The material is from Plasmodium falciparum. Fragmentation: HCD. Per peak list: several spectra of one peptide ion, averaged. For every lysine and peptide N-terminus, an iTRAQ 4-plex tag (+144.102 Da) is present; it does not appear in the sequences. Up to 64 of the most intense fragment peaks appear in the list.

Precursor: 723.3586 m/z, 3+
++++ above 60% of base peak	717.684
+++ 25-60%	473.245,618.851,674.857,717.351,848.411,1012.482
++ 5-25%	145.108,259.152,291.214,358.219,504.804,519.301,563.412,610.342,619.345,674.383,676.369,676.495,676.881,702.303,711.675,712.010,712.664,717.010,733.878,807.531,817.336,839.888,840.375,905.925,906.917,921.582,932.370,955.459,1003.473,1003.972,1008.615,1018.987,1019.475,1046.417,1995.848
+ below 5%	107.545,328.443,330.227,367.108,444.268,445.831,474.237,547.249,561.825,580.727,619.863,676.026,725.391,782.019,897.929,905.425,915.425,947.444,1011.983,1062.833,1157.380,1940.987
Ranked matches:
1. NVDNDDDNNSNMLKK: 0.99
Formula: C79[13C]9H146N25[15N]3O33S | Monoisotopic mass: 2167.0541 Da | Intensity explained: 66%
Fragment annotation: 145.11 = intact tag; 259.15 = b1; 291.21 = y1; 330.23 = a2; 358.22 = b2; 473.25 = b3; 504.80 = y6++; 561.83 = y7++; 563.41 = y2; 610.34 = y8-NH3++; 618.85 = y8++; 619.35 = y8++ isotope; 676.37 = y9++; 676.50 = y3; 676.88 = y9++ isotope; 702.30 = b5; 717.35 = parent-H2O+++; 717.68 = parent-NH3+++; 733.88 = y10++; 807.53 = y4; 817.34 = b6; 839.89 = y12-NH3++; 840.38 = y12-NH3++ isotope; 848.41 = y12++; 905.93 = y13++; 921.58 = y5; 932.37 = b7; 955.46 = y14++; 1008.62 = y6; 1046.42 = b8